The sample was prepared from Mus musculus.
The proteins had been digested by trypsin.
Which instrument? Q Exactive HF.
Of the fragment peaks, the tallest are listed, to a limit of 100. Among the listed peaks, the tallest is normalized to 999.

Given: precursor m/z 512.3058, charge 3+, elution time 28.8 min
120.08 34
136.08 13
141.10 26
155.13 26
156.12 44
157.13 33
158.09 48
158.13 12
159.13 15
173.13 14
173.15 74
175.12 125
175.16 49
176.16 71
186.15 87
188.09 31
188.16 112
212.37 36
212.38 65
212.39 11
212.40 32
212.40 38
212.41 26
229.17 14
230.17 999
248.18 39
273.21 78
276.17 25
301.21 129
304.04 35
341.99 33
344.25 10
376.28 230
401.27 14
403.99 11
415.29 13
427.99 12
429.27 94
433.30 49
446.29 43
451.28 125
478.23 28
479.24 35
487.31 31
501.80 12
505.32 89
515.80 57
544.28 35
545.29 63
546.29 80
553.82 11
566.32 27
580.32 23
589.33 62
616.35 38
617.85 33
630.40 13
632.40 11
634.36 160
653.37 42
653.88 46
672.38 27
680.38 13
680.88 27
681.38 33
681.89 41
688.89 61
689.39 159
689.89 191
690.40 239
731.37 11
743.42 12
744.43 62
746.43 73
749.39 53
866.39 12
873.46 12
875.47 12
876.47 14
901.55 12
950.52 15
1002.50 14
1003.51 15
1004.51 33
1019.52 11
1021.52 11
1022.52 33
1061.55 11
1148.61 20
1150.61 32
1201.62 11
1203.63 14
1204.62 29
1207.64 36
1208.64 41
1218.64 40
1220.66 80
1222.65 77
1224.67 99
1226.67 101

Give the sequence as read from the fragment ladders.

The precursor at m/z 512.3058 with charge 3+ has a neutral mass of 1533.896 Da.

y-ion ladder, read starting at the C-terminus, from H2O plus a proton (19.018):
y1 376.28: +357.26 = K(+229.16)
y2 505.32: +129.04 = E
y3 634.36: +129.04 = E
y4 749.39: +115.03 = D
Delta (MH+ - last y): 785.51 = an unresolved gap

From the N-terminus, the b series, with one proton (1.007) as its origin:
b1 301.21: +300.20 = A with the terminal +229.16
b2 429.27: +128.06 = Q
b4 901.55: +472.28 = perhaps D + K(+229.16) (order unknown)
Whole peptide (MH+, less water) minus the last b ion: 615.34 = an unresolved gap

Across the two ladders, b 429.27 to the complement of y 749.39: 357.25 = K(+229.16)

The peptide assignment is [TMT6plex]-AQK[TMT6plex]DEEK[TMT6plex], for which the calculated mass is 1533.897 Da.

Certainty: 99%
Ion assignments: whole tag 230.17, y1 376.28, y3 634.36, b1 301.21, b4++ 451.28, b2 429.27, y2 505.32, a1 273.21, b5++ 515.80, y4 749.39, y3-H2O 616.35, y6++ 617.85, y2-H2O 487.31, b6++ 580.32, a2 401.27, b4 901.55, y5++ 553.82, y4-H2O 731.37